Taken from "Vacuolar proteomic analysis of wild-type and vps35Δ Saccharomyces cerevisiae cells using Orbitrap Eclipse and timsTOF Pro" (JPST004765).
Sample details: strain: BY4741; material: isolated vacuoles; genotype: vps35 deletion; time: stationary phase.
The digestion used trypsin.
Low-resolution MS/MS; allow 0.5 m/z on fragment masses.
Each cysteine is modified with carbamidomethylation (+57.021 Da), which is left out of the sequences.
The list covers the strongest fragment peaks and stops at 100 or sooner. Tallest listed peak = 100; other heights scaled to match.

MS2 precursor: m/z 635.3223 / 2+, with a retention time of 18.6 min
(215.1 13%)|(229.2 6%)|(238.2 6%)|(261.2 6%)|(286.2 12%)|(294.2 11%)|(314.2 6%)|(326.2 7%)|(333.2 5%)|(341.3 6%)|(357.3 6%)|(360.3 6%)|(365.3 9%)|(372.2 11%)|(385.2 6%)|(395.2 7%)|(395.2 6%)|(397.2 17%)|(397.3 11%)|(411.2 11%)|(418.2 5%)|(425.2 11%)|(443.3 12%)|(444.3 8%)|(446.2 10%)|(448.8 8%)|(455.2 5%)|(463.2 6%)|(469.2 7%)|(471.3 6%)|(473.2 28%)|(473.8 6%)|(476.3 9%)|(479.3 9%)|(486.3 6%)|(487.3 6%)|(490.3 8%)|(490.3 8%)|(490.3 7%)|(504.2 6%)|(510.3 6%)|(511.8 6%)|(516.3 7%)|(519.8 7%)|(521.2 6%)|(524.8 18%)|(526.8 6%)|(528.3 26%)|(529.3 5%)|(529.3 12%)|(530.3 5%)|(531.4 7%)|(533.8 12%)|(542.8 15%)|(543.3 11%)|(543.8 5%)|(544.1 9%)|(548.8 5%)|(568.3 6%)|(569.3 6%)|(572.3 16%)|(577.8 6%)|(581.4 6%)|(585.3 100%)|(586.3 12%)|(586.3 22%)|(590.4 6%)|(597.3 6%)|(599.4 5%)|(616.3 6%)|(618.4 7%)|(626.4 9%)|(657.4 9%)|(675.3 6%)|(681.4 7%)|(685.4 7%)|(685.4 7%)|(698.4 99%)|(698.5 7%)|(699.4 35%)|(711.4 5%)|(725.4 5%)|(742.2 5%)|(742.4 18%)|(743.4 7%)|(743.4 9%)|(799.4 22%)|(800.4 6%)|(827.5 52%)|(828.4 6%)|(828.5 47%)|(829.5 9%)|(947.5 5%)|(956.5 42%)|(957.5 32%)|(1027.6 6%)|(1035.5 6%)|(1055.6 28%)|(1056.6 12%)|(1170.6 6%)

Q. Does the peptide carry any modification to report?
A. No, nothing to report.

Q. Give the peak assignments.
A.
b2+ 215.1
a3+ 286.2
b3+ 314.2
y3+ 365.3
b4-H2O+ 425.2
b4+ 443.3
y4-H2O+ 510.3
y4+ 528.3
y4+ isotope 529.3
y5-NH3+ 568.3
b5+ 572.3
y5+ 585.3
y5+ isotope 586.3
precursor-H2O++ 626.4
a6+ 657.4
y6-NH3+ 681.4
b6+ 685.4
y6+ 698.4
b7+ 742.4
b7+ isotope 743.4
y7+ 827.5
y7+ isotope 828.4
y8+ 956.5
y8+ isotope 957.5
y9+ 1055.6
y9+ isotope 1056.6
y10+ 1170.6

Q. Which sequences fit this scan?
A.
1) VDVEELGYFAK (confident, 99%)

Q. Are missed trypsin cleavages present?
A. Zero.

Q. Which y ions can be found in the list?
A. y3, y4, y5, y6, y7, y8, y9 and y10.